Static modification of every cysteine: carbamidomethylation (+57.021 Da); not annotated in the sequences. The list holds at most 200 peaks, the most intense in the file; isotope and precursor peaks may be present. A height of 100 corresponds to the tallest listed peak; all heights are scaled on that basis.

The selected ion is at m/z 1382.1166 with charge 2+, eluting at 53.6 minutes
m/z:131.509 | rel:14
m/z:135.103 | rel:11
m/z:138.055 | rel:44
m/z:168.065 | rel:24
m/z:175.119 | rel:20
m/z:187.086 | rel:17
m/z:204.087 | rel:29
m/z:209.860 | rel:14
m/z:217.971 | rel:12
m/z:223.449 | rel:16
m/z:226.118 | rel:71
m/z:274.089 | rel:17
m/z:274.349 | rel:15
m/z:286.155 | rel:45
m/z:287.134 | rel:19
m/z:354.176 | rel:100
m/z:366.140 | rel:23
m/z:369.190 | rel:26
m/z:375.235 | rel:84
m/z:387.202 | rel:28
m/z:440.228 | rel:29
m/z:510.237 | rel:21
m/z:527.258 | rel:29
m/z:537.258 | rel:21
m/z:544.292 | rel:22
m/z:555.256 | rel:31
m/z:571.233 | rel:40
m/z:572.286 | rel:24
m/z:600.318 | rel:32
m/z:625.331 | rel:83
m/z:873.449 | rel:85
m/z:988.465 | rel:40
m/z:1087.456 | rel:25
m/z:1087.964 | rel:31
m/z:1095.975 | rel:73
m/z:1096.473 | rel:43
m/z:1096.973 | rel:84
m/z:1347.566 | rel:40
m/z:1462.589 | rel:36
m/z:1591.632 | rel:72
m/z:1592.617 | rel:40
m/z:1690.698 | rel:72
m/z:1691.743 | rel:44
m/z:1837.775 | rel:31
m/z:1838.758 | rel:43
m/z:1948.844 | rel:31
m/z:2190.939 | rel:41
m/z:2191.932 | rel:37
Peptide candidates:
  VWTANPQQFVEDEDDDTFSYTVR isolated at M+1 [good]
Chemical formula: C122H172N30O44 | Share of listed intensity explained: 69% | Taxon: Homo sapiens | Neutral mass: 2762.219 Da (M+1 peak)
Peaks accounted for:
- internal-PQQ, 354.18
- y7, 873.45
- y18²⁺ iso2, 1096.97
- y3, 375.24
- y5, 625.33
- y18²⁺, 1095.98
- y13, 1591.63
- y14, 1690.70
- internal-PQ, 226.12
- b2, 286.16
- y18²⁺ iso1, 1096.47
- y18, 2190.94
- y11, 1347.57
- y8, 988.47
- y18 iso1, 2191.93
- y12, 1462.59
- y15, 1837.78
- b5-NH3, 555.26
- y18-NH3²⁺ iso1, 1087.96
- b4-H2O, 440.23
- b3, 387.20
- b3-H2O, 369.19
- y18-NH3²⁺, 1087.46
- b5, 572.29
- y1, 175.12
- internal-TAN, 287.13

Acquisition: Sample from Homo sapiens. Peptides were generated by digestion with trypsin. The spectra were recorded with HCD fragmentation.